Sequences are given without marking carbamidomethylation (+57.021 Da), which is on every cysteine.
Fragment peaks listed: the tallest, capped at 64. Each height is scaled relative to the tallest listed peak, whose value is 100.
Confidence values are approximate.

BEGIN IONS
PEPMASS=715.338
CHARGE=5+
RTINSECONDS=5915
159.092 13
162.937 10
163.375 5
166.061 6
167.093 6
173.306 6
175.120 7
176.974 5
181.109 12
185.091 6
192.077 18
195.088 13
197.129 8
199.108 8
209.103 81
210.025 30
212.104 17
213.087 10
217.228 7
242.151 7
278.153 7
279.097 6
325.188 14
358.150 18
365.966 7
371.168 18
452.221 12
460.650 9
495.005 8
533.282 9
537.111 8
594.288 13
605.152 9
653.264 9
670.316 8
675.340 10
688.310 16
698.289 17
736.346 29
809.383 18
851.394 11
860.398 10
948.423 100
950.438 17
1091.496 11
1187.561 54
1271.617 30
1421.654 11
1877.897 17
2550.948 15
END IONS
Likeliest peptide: AHPNIHFSVMHPGWVDTPTIANAMPDFHSSMK
Confidence in the match: toss-up
Peaks accounted for: imm. W 159.092 | a2 181.109 | b2 209.103 | y2 278.153 | int. PNI 325.188 | y4 452.221 | b5 533.282 | y6 736.346 | y8 948.423 | b11 1271.617

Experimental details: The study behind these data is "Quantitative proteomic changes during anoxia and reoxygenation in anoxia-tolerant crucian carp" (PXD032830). Experimental condition: organism: Carassius carassius. Digest: trypsin. Data acquired on Q Exactive.